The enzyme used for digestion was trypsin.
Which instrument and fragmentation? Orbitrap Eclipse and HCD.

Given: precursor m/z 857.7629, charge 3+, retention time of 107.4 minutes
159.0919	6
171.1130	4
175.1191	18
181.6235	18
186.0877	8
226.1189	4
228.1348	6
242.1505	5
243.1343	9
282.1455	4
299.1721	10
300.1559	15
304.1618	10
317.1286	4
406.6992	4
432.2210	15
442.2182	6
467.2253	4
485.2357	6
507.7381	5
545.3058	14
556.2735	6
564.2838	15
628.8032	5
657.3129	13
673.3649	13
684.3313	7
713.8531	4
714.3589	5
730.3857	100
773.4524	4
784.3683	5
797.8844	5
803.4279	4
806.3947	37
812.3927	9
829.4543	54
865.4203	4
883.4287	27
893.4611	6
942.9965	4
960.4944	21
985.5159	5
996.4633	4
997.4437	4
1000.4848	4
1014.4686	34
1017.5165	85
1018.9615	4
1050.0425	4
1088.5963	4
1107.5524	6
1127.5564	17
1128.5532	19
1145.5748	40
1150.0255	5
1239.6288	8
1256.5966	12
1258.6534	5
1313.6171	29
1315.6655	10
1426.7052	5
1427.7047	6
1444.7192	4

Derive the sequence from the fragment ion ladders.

The precursor ion (m/z 857.7629, charge 3+) has a neutral mass of 2570.267 Da.

Starting from water plus a proton (19.018), the y series reads from the C-terminus:
y1 175.1191: +156.1013 = R
y2 304.1618: +129.0427 = E
y3 432.2210: +128.0592 = Q
y4 545.3058: +113.0848 = L/I
y5 673.3649: +128.0591 = Q
y6 730.3857: +57.0208 = G
y7 829.4543: +99.0686 = V
y8 960.4944: +131.0401 = M
y9 1017.5165: +57.0221 = G
y10 1145.5748: +128.0583 = Q
y11 1258.6534: +113.0786 = L/I
y ion 1444.7192: +186.0658 = a gap that may be W, or A + D, or E + G (this step gives no order)
Mass difference, last y ion to MH+: 1126.55 = a gap, left open

Start at 1.007 (a proton) and follow the b series from the N-terminus:
b ion 228.1348: +227.1275 = a gap that may be A + R, or L/I + N, or Q + V (this step gives no order)
b ion 299.1721: +71.0373 = A
b ion 485.2357: +186.0636 = a gap that may be W, or A + D, or E + G (this step gives no order)
b ion 556.2735: +71.0378 = A
b ion 684.3313: +128.0578 = Q
b ion 812.3927: +128.0614 = Q
b ion 883.4287: +71.0360 = A
b ion 1014.4686: +131.0399 = M
b ion 1127.5564: +113.0878 = L/I
b ion 1256.5966: +129.0402 = E
b ion 1313.6171: +57.0205 = G
b ion 1426.7052: +113.0881 = L/I

Partial sequence: {227.1275}A{186.0636}AQQAMLEGLQGMVGQLQER. Mass does not tell L from I, so L stands for either.

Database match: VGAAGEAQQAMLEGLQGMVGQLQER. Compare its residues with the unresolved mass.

227.1275 = VGA (calculated 227.127)
186.0636 = GE (calculated 186.064)
Total: 2570.258 Da calculated, 2570.267 Da from the precursor.

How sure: 99%
Labelled peaks: 175.1191 y1 +R | 304.1618 y2 +E | 432.2210 y3 +Q | 545.3058 y4 +L | 673.3649 y5 +Q | 730.3857 y6 +G | 829.4543 y7 +V | 960.4944 y8 +M | 1017.5165 y9 +G | 1145.5748 y10 +Q | 1258.6534 y11 +L | 1444.7192 y13 +EG | 228.1348 b3 +VGA | 299.1721 b4 +A | 485.2357 b6 +GE | 556.2735 b7 +A | 684.3313 b8 +Q | 812.3927 b9 +Q | 883.4287 b10 +A | 1014.4686 b11 +M | 1127.5564 b12 +L | 1256.5966 b13 +E | 1313.6171 b14 +G | 1426.7052 b15 +L | 1000.4848 y9-NH3 | 1128.5532 y10-NH3 | 564.2838 y10-H2O 2+ | 1427.7047 y13-NH3 | 714.3589 y13-NH3 2+ | 467.2253 b6-H2O | 865.4203 b10-H2O | 996.4633 b11-H2O | 997.4437 b11-NH3 | 171.1130 int. GL | 186.0877 int. QG | 242.1505 int. LQ | 243.1343 int. LE | 282.1455 int. LEG-H2O | 300.1559 int. LEG | 317.1286 int. QGM